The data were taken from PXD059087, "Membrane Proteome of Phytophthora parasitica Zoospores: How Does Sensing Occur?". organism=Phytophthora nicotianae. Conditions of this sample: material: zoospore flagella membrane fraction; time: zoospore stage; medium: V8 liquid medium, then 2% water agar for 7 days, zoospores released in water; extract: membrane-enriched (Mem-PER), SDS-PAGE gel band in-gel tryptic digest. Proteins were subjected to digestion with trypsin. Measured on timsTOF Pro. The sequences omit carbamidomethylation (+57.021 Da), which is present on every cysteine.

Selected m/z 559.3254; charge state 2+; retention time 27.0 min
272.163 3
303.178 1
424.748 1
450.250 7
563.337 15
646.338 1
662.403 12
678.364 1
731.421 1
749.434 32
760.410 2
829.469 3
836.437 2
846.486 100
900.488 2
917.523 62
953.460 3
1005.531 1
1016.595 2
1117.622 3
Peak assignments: 303.178 y2, 450.250 y3, 563.337 y4, 662.403 y5, 749.434 y6, 846.486 y7, 917.523 y8, 1016.595 y9, 272.163 b3, 731.421 y6-H2O, 829.469 y7-NH3, 900.488 y8-NH3
Peptide matches:
1. TVAPSVLFQR 99%
Modifications: none; Mass error: +6.4 ppm; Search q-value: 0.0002; Residues whose order the peaks leave open: Q9-R10